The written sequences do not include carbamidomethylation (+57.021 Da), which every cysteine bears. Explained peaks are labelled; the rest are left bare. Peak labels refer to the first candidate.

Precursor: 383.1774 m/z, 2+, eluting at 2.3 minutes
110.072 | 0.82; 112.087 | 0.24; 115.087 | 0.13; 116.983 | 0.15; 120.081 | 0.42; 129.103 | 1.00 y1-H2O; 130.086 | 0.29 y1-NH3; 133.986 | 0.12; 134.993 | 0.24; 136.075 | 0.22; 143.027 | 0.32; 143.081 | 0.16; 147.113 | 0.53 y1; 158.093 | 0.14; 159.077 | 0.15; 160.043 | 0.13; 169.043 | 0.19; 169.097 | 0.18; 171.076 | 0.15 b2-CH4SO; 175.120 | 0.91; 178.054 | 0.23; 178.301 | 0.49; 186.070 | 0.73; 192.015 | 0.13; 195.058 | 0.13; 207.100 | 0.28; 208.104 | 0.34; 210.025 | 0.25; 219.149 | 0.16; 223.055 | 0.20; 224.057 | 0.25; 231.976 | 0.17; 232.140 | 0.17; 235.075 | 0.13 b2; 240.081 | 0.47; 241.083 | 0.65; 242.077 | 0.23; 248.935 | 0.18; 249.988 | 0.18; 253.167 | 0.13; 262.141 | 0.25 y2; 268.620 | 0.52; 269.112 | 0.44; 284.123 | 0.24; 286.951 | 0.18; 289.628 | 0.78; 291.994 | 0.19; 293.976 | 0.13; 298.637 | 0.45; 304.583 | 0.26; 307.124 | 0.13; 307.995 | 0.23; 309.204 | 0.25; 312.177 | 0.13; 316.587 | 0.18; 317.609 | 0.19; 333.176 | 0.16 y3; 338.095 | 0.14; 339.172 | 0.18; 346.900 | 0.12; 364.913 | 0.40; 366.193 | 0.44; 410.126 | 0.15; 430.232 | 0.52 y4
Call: M[Oxidation]STPADK
ID confidence: probable
PTMs: oxidation on M1 | Elemental formula: C30H52N8O13S | Error: +3.6 ppm | Matched intensity: 16% | Taxon: Homo sapiens | Measured neutral mass: 764.340 Da | Order taken from the database: M1-S2

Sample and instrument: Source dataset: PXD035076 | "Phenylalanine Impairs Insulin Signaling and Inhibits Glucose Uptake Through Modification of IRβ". Organism(s): Homo sapiens. Proteolysis was carried out with trypsin. Peptides were fragmented with HCD and the spectra were recorded on Orbitrap Fusion Lumos.